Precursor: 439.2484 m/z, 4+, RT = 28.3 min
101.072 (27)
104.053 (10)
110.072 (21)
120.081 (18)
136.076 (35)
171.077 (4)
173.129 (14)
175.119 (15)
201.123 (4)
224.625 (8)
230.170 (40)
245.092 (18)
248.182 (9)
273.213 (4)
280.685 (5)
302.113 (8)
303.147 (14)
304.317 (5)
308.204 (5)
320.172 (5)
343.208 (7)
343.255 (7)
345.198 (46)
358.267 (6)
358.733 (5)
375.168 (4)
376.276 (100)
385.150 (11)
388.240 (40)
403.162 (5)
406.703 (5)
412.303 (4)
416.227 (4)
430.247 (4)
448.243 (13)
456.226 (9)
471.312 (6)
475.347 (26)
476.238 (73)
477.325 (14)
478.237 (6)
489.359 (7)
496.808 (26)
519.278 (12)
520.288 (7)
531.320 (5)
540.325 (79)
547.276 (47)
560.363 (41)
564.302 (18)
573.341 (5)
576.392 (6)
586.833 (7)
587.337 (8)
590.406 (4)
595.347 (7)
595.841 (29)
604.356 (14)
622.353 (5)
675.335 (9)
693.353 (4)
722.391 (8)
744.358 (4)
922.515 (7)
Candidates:
1. [TMT6plex]-DMAQSIYRPSK[TMT6plex] (99%)
Molecular formula: C71[13C]8H130N18[15N]2O22S
Precursor mass error: +2.7 ppm
Cleavages seen: 8 of 10
Protein: SNW domain-containing protein 1 (Snw1, D4A8G7)
Protein's organism: Rattus norvegicus
Measured neutral mass: 1752.964 Da
Order not fixed by the main ion series: I6-Y7, P9-S10
Marked peaks:
y_1: 376.276
y_7++: 540.325
b_2: 476.238
b_3: 547.276
b_1: 345.198
y_3: 560.363
cleaved tag: 230.170
immonium Y: 136.076
y_8-NH3++: 595.841
immonium Q: 101.072
y_6++: 496.808
y_8++: 604.356
int(SI-CO): 173.129
a_2: 448.243
a_3: 519.278
immonium M: 104.053
b_4: 675.335
y_8-H2O++: 595.347
int(SIYR): 520.288
y_1-H2O: 358.267
y_3++: 280.685
int(YR): 320.172
y_7-H2O++: 531.320
y_4++: 358.733
b_5-H2O: 744.358
int(SI): 201.123

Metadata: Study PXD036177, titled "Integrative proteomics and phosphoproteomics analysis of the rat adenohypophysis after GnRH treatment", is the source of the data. The sample material stems from Rattus norvegicus. The peptides come from proteins digested with trypsin. Acquisition: HCD on Q Exactive HF.